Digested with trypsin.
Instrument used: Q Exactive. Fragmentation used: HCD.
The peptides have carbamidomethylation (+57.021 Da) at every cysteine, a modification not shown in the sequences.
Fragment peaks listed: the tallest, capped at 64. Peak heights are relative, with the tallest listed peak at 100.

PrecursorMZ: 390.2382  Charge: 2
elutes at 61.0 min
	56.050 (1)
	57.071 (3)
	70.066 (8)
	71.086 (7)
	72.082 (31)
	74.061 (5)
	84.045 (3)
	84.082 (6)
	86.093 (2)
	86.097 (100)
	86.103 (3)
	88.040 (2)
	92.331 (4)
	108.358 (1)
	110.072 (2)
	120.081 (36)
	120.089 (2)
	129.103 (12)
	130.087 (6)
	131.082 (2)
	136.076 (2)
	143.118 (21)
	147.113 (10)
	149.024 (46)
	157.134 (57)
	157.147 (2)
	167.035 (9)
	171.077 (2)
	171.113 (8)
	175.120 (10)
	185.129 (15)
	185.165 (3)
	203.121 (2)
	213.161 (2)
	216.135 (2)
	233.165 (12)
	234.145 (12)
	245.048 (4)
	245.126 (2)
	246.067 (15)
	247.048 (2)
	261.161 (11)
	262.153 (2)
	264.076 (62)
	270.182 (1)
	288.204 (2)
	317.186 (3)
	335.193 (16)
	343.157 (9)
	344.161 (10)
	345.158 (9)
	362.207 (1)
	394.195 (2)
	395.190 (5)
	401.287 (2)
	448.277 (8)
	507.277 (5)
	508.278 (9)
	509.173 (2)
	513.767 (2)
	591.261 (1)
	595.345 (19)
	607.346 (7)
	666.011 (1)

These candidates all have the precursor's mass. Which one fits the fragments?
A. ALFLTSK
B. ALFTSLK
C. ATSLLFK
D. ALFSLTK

Choice A, ALFLTSK.

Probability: 0.98
Peaks accounted for: 86.097 -> imm(L/I); 157.134 -> a2; 120.081 -> imm(F); 595.345 -> y5; 335.193 -> y3; 185.129 -> b2; 129.103 -> y1-H2O; 234.145 -> y2; 233.165 -> internal LF-CO; 261.161 -> internal LF; 147.113 -> y1; 448.277 -> y4; 130.087 -> y1-NH3; 84.082 -> imm(K-NH3); 74.061 -> imm(T); 216.135 -> y2-H2O; 362.207 -> internal FLT